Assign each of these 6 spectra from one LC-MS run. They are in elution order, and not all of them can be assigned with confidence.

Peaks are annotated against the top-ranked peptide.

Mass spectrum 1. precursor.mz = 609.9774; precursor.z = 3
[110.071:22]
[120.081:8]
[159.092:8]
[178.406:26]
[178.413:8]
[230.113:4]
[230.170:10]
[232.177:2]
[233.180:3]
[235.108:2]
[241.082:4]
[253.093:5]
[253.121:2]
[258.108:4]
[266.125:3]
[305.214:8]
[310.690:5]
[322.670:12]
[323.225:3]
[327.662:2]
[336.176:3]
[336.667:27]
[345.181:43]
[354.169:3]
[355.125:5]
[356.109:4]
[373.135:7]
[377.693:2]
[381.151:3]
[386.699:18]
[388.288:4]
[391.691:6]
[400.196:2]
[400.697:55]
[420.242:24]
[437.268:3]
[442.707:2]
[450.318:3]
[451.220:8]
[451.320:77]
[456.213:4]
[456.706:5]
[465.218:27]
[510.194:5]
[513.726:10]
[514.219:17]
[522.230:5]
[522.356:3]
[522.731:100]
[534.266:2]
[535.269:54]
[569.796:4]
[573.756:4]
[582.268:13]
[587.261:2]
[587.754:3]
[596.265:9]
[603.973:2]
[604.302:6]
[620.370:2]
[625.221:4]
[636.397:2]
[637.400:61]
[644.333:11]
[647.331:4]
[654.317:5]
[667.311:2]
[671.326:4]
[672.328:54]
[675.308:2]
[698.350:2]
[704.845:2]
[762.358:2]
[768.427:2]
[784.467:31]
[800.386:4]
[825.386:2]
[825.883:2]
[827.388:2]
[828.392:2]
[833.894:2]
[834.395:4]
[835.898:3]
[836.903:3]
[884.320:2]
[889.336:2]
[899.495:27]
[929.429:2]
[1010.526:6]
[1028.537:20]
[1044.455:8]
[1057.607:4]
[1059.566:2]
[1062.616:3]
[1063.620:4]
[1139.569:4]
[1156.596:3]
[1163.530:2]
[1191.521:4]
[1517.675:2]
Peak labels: {"451.320": "y1", "637.400": "y2", "784.467": "y3", "899.495": "y4", "1028.537": "y5", "1156.596": "y6", "647.331": "y7 2+", "704.845": "y8 2+", "420.242": "b1", "535.269": "b2", "672.328": "b3", "336.667": "b3 2+", "800.386": "b4", "400.697": "b4 2+", "929.429": "b5", "465.218": "b5 2+", "1044.455": "b6", "522.731": "b6 2+", "1191.521": "b7", "596.265": "b7 2+", "620.370": "y2-NH3", "310.690": "y2-NH3 2+", "1010.526": "y5-H2O", "1139.569": "y6-NH3", "569.796": "y6-H2O 2+", "654.317": "b3-H2O", "327.662": "b3-H2O 2+", "391.691": "b4-H2O 2+", "456.213": "b5-H2O 2+", "456.706": "b5-NH3 2+", "513.726": "b6-H2O 2+", "514.219": "b6-NH3 2+", "587.261": "b7-H2O 2+", "587.754": "b7-NH3 2+", "644.333": "a3", "1163.530": "a7", "603.973": "precursor-H2O 3+", "604.302": "precursor-NH3 3+", "230.113": "internal-QE-CO", "253.093": "internal-DH", "258.108": "internal-QE", "266.125": "internal-HQ", "355.125": "internal-QED-H2O", "373.135": "internal-QED", "381.151": "internal-DHQ", "510.194": "internal-DHQE", "110.071": "Imm-H", "120.081": "Imm-F", "159.092": "Imm-W", "305.214": "cleaved tag"}
Sequence: [TMTpro]-N[Deamidated]DHQEDFWK[TMTpro]
Reliability: almost certain, 99%
Calculated monoisotopic mass: 1826.9085 Da
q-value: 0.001
Neutral mass: 1826.910 Da
Residues whose order the peaks leave open: none

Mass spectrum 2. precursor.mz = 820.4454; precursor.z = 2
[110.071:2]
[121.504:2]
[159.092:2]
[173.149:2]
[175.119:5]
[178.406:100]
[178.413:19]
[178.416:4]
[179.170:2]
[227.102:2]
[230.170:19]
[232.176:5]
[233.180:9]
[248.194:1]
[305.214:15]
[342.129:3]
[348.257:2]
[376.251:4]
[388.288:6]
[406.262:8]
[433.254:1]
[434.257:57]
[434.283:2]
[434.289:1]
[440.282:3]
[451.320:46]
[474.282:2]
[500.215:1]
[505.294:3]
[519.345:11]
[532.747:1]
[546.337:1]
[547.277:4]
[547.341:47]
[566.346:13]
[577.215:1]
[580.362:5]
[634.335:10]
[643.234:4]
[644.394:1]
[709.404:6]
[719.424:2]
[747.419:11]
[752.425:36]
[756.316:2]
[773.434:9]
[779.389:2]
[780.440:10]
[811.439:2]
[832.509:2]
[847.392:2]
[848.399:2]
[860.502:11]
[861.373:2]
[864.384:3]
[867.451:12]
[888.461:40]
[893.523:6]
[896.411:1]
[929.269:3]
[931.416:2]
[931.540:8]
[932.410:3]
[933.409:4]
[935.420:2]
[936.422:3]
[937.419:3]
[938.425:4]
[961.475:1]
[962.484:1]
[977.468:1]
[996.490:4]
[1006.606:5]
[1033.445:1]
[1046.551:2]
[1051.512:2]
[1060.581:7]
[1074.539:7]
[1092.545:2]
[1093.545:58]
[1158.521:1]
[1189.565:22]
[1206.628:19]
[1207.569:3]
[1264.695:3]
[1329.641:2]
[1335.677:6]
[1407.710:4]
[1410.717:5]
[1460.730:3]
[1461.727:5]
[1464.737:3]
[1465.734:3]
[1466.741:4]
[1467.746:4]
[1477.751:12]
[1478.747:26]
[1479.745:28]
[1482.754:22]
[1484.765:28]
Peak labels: {"451.320": "y1", "566.346": "y2", "752.425": "y3", "867.451": "y4", "996.490": "y5", "1093.545": "y6", "547.277": "y6 2+", "1206.628": "y7", "434.257": "b1", "547.341": "b2", "644.394": "b3", "773.434": "b4", "888.461": "b5", "1074.539": "b6", "1189.565": "b7", "434.289": "y1-NH3", "406.262": "a1", "519.345": "a2", "1046.551": "a6", "811.439": "precursor-H2O 2+", "227.102": "internal-PE", "342.129": "internal-PED", "643.234": "internal-PEDWD", "159.092": "Imm-W", "305.214": "cleaved tag"}
Sequence: [TMTpro]-ELPEDWDK[TMTpro]
Reliability: almost certain, 99%
Calculated monoisotopic mass: 1638.8750 Da
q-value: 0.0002
Neutral mass: 1638.876 Da
Residues whose order the peaks leave open: none

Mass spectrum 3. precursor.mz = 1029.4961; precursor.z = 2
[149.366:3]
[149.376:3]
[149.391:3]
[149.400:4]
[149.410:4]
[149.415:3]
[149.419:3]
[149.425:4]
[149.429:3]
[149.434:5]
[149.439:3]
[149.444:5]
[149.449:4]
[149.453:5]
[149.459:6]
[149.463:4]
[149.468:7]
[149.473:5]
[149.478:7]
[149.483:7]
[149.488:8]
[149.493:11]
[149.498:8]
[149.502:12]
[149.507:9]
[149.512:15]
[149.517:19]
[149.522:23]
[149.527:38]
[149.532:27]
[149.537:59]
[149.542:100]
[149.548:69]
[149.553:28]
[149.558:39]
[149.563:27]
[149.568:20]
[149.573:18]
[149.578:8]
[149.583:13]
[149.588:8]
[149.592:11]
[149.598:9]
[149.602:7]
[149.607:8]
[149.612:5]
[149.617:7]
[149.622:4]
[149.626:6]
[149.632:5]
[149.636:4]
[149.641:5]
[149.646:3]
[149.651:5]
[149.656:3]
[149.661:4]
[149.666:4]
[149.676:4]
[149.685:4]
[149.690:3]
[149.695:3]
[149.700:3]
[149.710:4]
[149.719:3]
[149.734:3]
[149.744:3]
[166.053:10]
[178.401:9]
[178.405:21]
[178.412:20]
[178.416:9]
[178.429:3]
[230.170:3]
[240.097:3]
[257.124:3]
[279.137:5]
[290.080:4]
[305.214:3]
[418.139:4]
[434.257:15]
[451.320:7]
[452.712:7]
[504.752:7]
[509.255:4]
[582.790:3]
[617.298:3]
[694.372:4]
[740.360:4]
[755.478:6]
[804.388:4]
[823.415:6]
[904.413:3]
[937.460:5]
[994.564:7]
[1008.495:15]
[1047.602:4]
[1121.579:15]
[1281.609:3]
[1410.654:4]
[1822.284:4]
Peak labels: {"166.053": "y1", "279.137": "y2", "434.257": "b1", "694.372": "b3", "823.415": "b4", "937.460": "b5", "1008.495": "b6", "1121.579": "b7", "1281.609": "b8", "1410.654": "b9", "305.214": "cleaved tag"}
Sequence: [TMTpro]-EPYENAIC[Carbamidomethyl]EQQLIM[Oxidation]
Reliability: highly likely, 90%
Calculated monoisotopic mass: 2056.9770 Da
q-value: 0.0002
Neutral mass: 2056.978 Da
Residues whose order the peaks leave open: P2-Y3, Q10-L12

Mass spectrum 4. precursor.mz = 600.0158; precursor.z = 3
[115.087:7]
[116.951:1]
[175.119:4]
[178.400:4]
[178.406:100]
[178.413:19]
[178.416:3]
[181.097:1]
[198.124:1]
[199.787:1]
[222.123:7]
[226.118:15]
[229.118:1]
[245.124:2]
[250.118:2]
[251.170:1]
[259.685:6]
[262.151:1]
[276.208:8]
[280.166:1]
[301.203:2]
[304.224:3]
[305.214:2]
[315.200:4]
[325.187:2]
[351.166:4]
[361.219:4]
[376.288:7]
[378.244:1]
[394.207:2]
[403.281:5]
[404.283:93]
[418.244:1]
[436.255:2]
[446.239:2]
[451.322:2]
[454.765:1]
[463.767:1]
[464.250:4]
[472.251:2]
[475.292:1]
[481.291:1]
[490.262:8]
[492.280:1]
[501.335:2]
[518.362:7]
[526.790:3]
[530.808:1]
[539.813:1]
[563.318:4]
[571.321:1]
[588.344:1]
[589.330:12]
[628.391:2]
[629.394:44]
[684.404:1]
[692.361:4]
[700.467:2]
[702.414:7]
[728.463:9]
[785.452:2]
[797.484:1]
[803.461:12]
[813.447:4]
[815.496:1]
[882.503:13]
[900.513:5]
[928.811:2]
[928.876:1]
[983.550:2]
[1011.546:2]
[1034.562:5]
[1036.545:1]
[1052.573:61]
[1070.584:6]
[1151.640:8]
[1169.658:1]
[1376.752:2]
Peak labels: nothing assigned
Sequence: unknown
Neutral mass: 1797.026 Da

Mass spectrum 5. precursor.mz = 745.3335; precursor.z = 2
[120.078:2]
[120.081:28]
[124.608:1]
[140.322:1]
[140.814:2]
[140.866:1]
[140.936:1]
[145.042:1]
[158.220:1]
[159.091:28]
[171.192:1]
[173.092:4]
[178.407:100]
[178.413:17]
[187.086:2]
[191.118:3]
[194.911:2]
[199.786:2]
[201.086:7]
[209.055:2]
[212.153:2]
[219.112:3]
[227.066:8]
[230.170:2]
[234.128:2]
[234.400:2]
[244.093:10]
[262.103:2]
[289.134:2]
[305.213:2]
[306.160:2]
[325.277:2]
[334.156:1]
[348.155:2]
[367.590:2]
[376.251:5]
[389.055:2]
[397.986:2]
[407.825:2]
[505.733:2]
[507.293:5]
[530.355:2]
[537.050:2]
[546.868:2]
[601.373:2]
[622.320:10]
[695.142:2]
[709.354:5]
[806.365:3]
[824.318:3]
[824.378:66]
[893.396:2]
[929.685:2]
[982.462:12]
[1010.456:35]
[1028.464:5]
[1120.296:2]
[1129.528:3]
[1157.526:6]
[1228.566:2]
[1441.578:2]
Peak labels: {"262.103": "y2", "376.251": "b1", "507.293": "b2", "622.320": "b3", "709.354": "b4", "824.378": "b5", "1010.456": "b6", "1157.526": "b7", "1228.566": "b8", "244.093": "y2-H2O", "806.365": "b5-H2O", "982.462": "a6", "1129.528": "a7", "173.092": "internal-AE-CO", "191.118": "internal-FA-CO", "201.086": "internal-AE", "219.112": "internal-FA", "306.160": "internal-WF-CO", "334.156": "internal-WF", "348.155": "internal-FAE", "120.081": "Imm-F", "159.091": "Imm-W", "305.213": "cleaved tag"}
Sequence: [TMTpro]-AMDSDWFAEN
Reliability: almost certain, 99%
Calculated monoisotopic mass: 1488.6516 Da
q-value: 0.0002
Neutral mass: 1488.652 Da
Residues whose order the peaks leave open: E9-N10

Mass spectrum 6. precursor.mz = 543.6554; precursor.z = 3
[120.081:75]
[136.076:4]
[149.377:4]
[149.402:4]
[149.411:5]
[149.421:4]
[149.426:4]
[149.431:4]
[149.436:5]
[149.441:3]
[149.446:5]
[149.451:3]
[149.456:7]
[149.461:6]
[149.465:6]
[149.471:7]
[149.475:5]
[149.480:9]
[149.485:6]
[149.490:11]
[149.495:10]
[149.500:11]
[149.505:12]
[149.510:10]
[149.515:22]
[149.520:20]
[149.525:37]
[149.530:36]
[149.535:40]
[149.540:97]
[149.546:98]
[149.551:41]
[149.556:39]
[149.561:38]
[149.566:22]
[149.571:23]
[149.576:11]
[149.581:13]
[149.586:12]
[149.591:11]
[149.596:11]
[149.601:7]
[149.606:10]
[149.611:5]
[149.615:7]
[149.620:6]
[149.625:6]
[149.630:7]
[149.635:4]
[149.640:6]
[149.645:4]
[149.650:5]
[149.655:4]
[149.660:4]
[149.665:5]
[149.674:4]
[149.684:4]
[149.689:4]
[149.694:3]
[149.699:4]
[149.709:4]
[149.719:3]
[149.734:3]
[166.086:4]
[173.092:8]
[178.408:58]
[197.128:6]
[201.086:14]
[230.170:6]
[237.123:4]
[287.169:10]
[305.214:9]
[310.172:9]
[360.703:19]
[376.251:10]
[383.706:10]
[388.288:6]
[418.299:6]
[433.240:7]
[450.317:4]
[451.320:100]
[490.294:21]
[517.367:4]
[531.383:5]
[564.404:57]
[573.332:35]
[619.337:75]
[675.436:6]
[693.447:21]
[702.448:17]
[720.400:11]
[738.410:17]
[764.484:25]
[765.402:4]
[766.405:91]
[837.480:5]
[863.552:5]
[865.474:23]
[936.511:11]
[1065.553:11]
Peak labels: {"451.320": "y1", "564.404": "y2", "693.447": "y3", "764.484": "y4", "863.552": "y5", "376.251": "b1", "490.294": "b2", "619.337": "b3", "766.405": "b4", "865.474": "b5", "936.511": "b6", "1065.553": "b7", "675.436": "y3-H2O", "738.410": "a4", "837.480": "a5", "120.081": "Imm-F", "305.214": "cleaved tag"}
Sequence: [TMTpro]-ANT[Formyl]FVAELK[TMTpro]
Reliability: highly likely, 90%
Calculated monoisotopic mass: 1627.9431 Da
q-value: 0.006
Neutral mass: 1627.944 Da
Residues whose order the peaks leave open: none

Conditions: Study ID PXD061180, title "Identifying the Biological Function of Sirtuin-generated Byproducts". Biological source: Homo sapiens. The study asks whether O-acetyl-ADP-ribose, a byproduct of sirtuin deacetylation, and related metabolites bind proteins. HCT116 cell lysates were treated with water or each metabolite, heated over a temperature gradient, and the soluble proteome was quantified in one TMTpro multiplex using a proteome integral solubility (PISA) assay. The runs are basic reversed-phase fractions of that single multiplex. Sample details: strain: HCT116; material: cell lysate; extract: soluble fraction after 48-58 °C heat gradient; multiplexed treatments: water control, O-acetyl-ADP-ribose, ADP-ribose, nicotinamide, NAD, AMP (1 mM each). Peptides were generated by digestion with trypsin. Acquisition: HCD on Orbitrap Fusion Lumos.